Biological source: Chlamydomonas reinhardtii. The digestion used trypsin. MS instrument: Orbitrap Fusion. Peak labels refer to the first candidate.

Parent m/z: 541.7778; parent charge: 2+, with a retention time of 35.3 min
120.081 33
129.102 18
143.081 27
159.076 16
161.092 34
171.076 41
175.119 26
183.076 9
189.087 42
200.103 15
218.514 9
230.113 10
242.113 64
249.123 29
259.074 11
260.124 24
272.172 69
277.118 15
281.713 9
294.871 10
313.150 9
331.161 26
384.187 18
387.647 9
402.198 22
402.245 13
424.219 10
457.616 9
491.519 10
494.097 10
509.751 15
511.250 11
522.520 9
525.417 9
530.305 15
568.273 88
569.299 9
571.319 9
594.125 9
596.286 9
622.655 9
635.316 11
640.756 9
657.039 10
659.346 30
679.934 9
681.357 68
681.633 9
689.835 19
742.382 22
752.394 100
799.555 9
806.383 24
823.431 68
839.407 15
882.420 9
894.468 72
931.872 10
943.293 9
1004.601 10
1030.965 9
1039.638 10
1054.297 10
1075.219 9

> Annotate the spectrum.
424.219  y_3 +NYK
511.250  y_4 +S
568.273  y_5 +G
681.357  y_6 +L
752.394  y_7 +A
823.431  y_8 +A
894.468  y_9 +A
189.087  b_2 +TS
260.124  b_3 +A
331.161  b_4 +A
402.198  b_5 +A
129.102  y_1-H2O
171.076  b_2-H2O
242.113  b_3-H2O
313.150  b_4-H2O
384.187  b_5-H2O
161.092  a_2
143.081  internal AA
159.076  internal SA
230.113  internal SAA

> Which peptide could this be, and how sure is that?
TSAAALGSNYK (confident)

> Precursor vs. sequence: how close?
Error in ppm: +0.6 (calculated m/z 541.7775).